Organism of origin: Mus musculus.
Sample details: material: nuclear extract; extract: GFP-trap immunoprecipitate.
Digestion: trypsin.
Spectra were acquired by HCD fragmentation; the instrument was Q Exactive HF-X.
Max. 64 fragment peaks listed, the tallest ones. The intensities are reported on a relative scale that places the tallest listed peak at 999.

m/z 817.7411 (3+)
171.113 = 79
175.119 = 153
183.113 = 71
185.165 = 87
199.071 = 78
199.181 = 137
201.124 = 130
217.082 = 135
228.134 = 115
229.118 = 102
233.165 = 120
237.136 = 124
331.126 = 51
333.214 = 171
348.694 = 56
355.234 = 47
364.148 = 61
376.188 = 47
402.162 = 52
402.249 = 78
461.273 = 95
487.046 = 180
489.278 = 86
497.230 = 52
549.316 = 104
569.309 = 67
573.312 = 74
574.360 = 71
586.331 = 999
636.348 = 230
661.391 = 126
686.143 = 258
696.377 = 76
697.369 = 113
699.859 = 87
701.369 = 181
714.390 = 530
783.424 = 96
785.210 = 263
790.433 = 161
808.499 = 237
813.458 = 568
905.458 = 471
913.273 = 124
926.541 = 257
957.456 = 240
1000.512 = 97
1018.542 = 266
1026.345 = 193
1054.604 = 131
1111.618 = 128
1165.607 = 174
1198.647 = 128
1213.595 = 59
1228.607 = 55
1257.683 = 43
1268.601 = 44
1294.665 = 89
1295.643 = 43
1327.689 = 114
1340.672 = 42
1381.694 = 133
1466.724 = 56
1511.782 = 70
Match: LLQSADEEAISEFLDESLQSVK, 0.99
Mods: none
Calculated mass: 2450.2064 Da
Mass error: -2.0 ppm
Matched intensity: 25%
Backbone bonds with an ion: 12 of 21
Protein match: Peptide chain release factor 1, mitochondrial (Mtrf1, Q8K126)
Organism: Mus musculus
Assignments:
- y3, 333.214
- y4, 461.273
- y5, 574.360
- y6, 661.391
- y7, 790.433
- y8, 905.458
- y9, 1018.542
- y10, 1165.607
- y11, 1294.665
- y12, 1381.694
- b3, 355.234
- b9, 957.456
- b12-H2O, 1268.601
- a2, 199.181
- int. SEF, 364.148
- int. FLD, 376.188
- int. QSAD, 402.162